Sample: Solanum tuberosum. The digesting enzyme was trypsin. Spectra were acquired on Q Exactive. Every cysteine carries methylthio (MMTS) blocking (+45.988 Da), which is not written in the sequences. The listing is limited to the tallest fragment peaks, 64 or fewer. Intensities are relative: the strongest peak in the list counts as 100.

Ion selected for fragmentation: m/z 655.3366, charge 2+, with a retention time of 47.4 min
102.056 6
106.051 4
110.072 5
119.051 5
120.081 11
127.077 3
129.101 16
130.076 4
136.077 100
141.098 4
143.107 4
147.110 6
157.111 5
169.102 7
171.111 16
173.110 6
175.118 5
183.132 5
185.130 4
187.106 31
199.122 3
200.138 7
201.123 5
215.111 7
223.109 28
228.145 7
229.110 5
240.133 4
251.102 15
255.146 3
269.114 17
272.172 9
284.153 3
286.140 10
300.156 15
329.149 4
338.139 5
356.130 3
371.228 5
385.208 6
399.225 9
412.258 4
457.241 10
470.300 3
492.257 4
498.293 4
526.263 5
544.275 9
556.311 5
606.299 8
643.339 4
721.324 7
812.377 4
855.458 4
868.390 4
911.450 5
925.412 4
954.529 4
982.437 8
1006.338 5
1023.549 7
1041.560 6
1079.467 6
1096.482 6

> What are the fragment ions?
y1 +S (106.051), y2 +Y (269.114), y8 (812.377), y9 +V (911.450), b2 +IG (171.111), b3 +E (300.156), b4 +V (399.225), b5 +V (498.293), b9 (855.458), b10 +V (954.529), b11 +S (1041.560), y2-H2O (251.102), y3-H2O (338.139), b11-H2O (1023.549), a4 (371.228), a5 (470.300), int. GEV (286.140), int. GEVV (385.208), E immonium (102.056), Y immonium (136.077)

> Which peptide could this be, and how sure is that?
IGEVVKGDGVSYS (secure)
Probably mixed in: DVNGGFDNGYPR, 2+, precursor 655.79. Ions: y1 (175.118), y2 (272.172), y4 (492.257), y5 (606.299), y6 (721.324), y8 (925.412), y9 (982.437), y10 (1096.482)